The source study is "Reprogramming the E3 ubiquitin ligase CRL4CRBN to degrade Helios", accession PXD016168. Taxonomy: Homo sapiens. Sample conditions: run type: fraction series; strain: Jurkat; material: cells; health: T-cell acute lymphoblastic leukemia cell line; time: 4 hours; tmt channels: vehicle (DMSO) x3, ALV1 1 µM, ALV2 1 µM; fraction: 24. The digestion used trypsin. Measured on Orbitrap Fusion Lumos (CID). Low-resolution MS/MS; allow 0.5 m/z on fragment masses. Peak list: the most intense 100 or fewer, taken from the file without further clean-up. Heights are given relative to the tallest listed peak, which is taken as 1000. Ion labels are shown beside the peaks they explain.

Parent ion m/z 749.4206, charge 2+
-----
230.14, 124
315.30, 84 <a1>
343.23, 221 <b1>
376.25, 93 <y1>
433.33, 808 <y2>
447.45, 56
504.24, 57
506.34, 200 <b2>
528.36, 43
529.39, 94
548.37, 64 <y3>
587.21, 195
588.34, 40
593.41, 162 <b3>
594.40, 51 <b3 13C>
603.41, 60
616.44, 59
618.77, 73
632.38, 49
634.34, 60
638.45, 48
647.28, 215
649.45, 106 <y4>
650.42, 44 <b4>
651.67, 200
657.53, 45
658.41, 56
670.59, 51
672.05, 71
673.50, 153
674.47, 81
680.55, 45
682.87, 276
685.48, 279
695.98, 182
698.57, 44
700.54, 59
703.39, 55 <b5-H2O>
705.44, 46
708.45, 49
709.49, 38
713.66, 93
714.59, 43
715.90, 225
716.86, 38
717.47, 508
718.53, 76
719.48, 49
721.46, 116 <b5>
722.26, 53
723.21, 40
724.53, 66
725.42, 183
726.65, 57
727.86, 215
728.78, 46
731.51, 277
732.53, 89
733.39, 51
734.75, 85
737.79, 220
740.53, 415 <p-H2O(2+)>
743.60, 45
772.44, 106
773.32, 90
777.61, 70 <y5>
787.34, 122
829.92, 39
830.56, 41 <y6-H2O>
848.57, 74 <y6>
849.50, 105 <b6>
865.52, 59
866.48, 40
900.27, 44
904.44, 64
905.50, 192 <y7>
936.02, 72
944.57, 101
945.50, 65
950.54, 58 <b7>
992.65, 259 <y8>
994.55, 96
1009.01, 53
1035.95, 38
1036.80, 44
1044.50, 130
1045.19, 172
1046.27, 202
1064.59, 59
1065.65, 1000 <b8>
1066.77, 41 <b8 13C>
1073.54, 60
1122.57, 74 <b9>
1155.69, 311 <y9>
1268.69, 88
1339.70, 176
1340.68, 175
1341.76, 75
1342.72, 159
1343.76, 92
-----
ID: (tmt)-LYSGAQTDGK(tmt)
Estimated confidence: almost certain
PTMs: a TMT 6/10/11-plex tag on the N-terminus and a TMT 6/10/11-plex tag on K10; Chemical formula: C60[13C]8H110N14[15N]2O21; Source protein: Tyrosine-protein kinase ZAP-70 (ZAP70, P43403); Position in protein: 177-186; Taxon: Homo sapiens; Observed mass: 1496.827 Da